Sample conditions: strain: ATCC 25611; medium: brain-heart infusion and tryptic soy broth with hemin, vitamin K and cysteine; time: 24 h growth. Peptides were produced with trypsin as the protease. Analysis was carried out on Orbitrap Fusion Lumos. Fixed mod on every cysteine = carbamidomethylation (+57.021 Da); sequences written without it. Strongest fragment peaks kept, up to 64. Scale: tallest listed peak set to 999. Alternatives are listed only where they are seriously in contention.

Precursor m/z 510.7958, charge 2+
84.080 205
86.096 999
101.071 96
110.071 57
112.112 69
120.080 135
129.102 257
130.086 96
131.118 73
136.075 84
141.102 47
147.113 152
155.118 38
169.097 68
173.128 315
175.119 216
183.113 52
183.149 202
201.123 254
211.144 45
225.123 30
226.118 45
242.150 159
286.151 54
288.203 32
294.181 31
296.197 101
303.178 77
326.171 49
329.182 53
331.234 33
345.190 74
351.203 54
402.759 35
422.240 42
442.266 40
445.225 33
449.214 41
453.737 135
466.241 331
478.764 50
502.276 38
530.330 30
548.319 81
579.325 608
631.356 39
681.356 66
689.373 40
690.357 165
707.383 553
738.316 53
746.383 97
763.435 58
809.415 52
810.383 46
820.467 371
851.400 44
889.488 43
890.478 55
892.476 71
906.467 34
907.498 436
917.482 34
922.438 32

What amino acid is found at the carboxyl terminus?
R = arginine.

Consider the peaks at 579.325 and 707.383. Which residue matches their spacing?
The gap equals 128.058 and corresponds to glutamine (Q), which has a residue mass of 128.059.

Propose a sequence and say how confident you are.
LSLQLYQR (confidence 0.99)

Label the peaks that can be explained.
ion	m/z
immonium L/I	86.096
y4	579.325
y5	707.383
y7	907.498
y6	820.467
y3	466.241
a2	173.128
b2	201.123
y1	175.119
y5-NH3	690.357
int. LQ	242.150
b3-H2O	296.197
immonium Q	101.071
immonium Y	136.075
y2	303.178
y7-NH3	890.478
y2-NH3	286.151
int. SLQ	329.182
b2-H2O	183.113
y7-H2O	889.488
y3-NH3	449.214
b4	442.266

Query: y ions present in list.
y1, y2, y3, y4, y5, y6 and y7.

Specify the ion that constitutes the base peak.
m/z: 86.096 | Ion: immonium L/I | Description: the immonium ion of leucine or isoleucine